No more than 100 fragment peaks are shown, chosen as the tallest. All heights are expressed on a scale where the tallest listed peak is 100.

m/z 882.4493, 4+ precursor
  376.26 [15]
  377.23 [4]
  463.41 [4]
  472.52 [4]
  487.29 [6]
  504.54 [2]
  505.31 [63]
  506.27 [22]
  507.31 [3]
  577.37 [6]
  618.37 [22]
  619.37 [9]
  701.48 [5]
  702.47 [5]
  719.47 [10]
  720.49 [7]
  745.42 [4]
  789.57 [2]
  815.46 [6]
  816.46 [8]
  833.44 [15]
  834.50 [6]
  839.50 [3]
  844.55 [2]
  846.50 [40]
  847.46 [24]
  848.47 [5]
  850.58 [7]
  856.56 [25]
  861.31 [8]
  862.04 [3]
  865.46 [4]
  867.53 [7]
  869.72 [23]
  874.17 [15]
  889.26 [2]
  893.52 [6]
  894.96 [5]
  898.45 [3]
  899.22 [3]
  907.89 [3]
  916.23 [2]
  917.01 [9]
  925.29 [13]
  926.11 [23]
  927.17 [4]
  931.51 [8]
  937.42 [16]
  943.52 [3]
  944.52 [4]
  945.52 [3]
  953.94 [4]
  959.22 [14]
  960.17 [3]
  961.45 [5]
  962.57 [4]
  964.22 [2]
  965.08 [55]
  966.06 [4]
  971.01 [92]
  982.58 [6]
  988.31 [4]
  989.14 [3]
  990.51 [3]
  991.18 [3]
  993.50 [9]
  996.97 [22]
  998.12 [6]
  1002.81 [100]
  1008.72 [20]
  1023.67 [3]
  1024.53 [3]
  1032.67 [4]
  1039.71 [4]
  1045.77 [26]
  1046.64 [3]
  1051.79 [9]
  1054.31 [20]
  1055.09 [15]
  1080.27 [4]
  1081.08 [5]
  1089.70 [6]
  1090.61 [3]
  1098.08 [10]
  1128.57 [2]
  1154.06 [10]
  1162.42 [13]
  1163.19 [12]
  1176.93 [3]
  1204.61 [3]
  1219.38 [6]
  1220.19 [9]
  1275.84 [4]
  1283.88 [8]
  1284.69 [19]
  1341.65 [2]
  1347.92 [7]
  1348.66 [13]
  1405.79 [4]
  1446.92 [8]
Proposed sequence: [+229.1629]-EFAPATPPSTPHNSSVGSLSENEQNTIEK[+229.1629], 0.99
Formula: C146[13C]8H242N38[15N]2O54
Calculated mass: 3525.7629 Da
Intensity explained: 27%
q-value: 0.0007
Residues whose order the peaks leave open: E1-A3, P4-A5, P7-G17, S18-L19, S20-E21, N22-E23
Fragment annotation:
376.26: y1
377.23: y1 iso1
487.29: y2-18
505.31: y2
577.37: b3
618.37: y3
619.37: y3 iso1
719.47: y4
745.42: b5
815.46: y5-18
816.46: y5-17
833.44: y5
834.50: y5 iso1
846.50: b6
847.46: b6 iso1
944.52: y6-17
945.52: y6-17 iso1
953.94: b17^2
961.45: y6
1054.31: b19^2
1162.42: b21^2
1204.61: y8
1283.88: b23^2 or y22-18^2

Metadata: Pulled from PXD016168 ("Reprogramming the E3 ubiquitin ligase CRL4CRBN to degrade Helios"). The sample is from Homo sapiens. Sample conditions: run type: fraction series; strain: Jurkat; material: cells; health: T-cell acute lymphoblastic leukemia cell line; time: 4 hours; tmt channels: vehicle (DMSO) x3, ALV1 1 µM, ALV2 1 µM; fraction: 5. Enzyme: trypsin. Acquisition: CID on Orbitrap Fusion Lumos. Low-resolution MS/MS; allow 0.5 m/z on fragment masses.